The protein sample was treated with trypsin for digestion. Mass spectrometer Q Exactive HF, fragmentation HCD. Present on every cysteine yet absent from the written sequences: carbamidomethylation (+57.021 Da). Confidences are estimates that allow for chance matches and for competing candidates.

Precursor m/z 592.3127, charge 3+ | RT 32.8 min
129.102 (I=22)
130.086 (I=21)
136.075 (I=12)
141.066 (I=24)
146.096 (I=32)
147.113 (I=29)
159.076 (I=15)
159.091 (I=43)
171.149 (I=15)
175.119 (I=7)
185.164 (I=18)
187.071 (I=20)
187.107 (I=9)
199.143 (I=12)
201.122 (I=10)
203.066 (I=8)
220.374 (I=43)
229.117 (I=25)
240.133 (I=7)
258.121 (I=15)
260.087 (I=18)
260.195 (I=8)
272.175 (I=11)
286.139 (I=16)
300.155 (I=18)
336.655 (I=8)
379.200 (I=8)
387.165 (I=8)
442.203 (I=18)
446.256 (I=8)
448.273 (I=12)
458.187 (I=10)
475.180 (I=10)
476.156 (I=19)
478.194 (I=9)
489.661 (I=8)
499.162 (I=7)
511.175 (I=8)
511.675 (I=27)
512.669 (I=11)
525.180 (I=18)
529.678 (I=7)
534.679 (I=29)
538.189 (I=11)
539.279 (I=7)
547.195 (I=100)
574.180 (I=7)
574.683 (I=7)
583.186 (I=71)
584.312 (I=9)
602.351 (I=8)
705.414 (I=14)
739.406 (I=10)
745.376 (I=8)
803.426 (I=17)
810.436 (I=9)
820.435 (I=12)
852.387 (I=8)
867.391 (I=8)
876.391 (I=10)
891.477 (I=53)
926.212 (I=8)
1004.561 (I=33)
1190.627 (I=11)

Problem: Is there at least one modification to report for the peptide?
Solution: No, there is none to report.

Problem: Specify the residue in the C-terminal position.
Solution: K (lysine).

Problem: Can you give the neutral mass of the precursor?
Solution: 1773.916 Da, where the mass equals 3 times (m/z − 1.00728).

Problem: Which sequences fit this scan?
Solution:
* ADVVEAWIADKETSLK [99%]

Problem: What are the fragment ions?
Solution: {"129.10": "y1-H2O+", "130.09": "y1-NH3+", "147.11": "y1+", "159.08": "a2+", "159.09": "imm(W)", "187.07": "b2+", "260.20": "y2+", "286.14": "b3+", "300.16": "internal VEA", "387.17": "internal EAW", "448.27": "y4+", "705.41": "y6+", "820.44": "y7+", "891.48": "y8+", "1004.56": "y9+"}

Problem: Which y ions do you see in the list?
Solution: y1, y2, y4, y6, y7, y8 and y9.

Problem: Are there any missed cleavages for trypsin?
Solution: 1: after K11.

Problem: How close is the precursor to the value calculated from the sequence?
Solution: The mass error is +0.8 ppm, as the calculated m/z is 592.3122.

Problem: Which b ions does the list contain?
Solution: b2 and b3.